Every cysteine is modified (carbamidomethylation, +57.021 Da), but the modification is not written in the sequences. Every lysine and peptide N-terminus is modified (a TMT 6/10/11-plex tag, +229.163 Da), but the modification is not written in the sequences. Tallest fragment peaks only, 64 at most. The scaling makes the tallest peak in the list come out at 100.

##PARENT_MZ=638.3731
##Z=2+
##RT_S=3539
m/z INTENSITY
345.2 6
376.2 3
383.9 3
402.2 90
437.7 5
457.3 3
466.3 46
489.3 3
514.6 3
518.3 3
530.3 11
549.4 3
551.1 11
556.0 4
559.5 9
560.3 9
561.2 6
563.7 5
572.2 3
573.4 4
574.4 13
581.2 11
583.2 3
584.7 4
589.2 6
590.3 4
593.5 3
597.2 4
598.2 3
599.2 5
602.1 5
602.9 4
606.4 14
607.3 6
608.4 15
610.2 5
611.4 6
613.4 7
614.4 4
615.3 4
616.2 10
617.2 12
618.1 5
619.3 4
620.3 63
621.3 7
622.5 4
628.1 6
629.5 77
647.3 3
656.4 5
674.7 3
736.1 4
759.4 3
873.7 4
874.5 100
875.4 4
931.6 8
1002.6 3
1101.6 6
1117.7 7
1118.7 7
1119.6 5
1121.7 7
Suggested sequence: DKGDAGVR, 95%
Monoisotopic mass: 1274.7348 Da
Intensity explained: 50%
Bonds covered: 6 of 7
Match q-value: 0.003
Taxon: Rattus norvegicus
Order not fixed by the main ion series: A5-G6
Identified fragments: 345.2 [b1]; 402.2 [y4]; 466.3 [y7 2+]; 574.4 [y6]; 629.5 [prec-H2O 2+]; 759.4 [b3]; 874.5 [b4]; 875.4 [b4 M+1]; 931.6 [y7]; 1002.6 [b6]; 1101.6 [b7]

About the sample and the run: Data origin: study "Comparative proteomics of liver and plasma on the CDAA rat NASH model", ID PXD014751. Material from Rattus norvegicus was analysed. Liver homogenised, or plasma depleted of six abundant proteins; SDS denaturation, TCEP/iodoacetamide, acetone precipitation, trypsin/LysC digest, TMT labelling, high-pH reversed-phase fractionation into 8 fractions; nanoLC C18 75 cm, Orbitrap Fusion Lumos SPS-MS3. Recorded for this sample: strain: Han Wistar (RjHan:WI); time: 12 weeks on diet; diet: CDAA and CSAA animals mixed in one TMT plex. Protease for the digest: trypsin. Measured on Orbitrap Fusion Lumos (CID). Low-resolution MS/MS; allow 0.5 m/z on fragment masses.